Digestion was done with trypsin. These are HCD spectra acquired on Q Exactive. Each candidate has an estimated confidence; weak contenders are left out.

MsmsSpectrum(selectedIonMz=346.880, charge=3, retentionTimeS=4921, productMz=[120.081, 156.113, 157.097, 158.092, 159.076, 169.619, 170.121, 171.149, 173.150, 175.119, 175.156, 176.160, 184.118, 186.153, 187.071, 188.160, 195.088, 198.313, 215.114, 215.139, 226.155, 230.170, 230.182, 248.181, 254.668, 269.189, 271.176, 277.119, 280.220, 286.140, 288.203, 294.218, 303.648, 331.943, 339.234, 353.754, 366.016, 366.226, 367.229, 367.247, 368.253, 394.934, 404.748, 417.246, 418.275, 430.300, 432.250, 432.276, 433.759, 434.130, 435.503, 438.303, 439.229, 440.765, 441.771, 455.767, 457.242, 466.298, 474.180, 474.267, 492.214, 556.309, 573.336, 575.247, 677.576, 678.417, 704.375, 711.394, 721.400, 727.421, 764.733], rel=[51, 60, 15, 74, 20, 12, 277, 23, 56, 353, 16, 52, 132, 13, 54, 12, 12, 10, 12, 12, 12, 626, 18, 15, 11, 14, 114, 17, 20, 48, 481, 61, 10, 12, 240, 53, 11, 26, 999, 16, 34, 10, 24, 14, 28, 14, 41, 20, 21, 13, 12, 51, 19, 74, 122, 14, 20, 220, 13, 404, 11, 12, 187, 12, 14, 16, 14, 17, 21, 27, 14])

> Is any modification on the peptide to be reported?
Yes, it has a TMT 6/10/11-plex tag on the N-terminus.

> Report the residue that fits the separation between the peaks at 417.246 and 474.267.
gap=57.021; residue=glycine (G); residue mass=57.021

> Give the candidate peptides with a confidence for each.
[+229.1629]-HVVGEIR (99%)

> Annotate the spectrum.
* 157.097 = internal VG
* 158.092 = y1-NH3
* 159.076 = internal GE-CO
* 175.119 = y1
* 184.118 = b1²⁺
* 187.071 = internal GE
* 230.170 = whole tag
* 271.176 = y2-NH3
* 286.140 = internal VGE
* 288.203 = y2
* 339.234 = a1
* 367.229 = b1
* 417.246 = y3
* 438.303 = a2
* 457.242 = y4-NH3
* 466.298 = b2
* 474.267 = y4
* 556.309 = y5-NH3
* 573.336 = y5